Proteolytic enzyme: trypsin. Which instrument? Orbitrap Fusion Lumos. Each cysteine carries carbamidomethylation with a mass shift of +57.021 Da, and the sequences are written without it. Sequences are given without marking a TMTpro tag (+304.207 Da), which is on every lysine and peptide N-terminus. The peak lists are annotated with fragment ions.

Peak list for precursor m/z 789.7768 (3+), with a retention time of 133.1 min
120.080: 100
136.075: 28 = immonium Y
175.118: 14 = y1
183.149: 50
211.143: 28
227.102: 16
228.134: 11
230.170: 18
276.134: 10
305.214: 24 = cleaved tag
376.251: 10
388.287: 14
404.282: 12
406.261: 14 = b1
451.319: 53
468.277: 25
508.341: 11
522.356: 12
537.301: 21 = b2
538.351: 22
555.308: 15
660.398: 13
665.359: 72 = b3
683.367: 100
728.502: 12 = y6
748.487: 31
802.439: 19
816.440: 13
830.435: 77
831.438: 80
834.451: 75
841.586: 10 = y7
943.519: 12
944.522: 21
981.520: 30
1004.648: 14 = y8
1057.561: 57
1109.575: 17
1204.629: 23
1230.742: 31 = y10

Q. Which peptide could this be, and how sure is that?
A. TMQITEEPEYLILTLLR [firm, 99%]
Further peaks fit a co-eluting peptide: LEDTAFQVLLALPLSK (3+, m/z 789.48): y1 451.319, y2 538.351, y4 748.487, b5 834.451, b6 981.520, b7 1109.575